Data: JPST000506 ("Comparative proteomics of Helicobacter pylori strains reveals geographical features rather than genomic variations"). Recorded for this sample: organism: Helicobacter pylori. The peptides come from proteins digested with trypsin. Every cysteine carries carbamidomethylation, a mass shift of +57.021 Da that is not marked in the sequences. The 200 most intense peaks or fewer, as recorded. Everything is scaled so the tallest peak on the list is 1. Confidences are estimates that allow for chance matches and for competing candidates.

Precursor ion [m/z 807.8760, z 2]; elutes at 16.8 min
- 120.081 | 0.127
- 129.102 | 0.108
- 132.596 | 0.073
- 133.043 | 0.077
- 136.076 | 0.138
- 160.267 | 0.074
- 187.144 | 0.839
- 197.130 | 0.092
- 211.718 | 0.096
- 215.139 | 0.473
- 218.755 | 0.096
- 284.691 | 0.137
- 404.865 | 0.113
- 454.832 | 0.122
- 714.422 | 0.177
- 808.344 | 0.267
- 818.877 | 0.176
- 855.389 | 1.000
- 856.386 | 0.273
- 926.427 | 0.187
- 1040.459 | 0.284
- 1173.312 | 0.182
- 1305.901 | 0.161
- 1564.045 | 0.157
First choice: TISLCNAPFSMMSR
How sure: 90%
Mods: only the fixed ones | Calculated monoisotopic mass: 1613.7364 Da | Share of listed intensity explained: 62% | Bonds covered: 4 of 13 | Precursor neutral mass: 1613.737 Da | Order taken from the database: T1-I2, S3-C5, P8-R14
Peak identities:
- y(7), 855.39
- a(2), 187.14
- b(2), 215.14
- y(9), 1040.46
- y(7)+i, 856.39
- y(8), 926.43
- imm(F), 120.08
- b(2)-H2O, 197.13
- imm(C(cam)), 133.04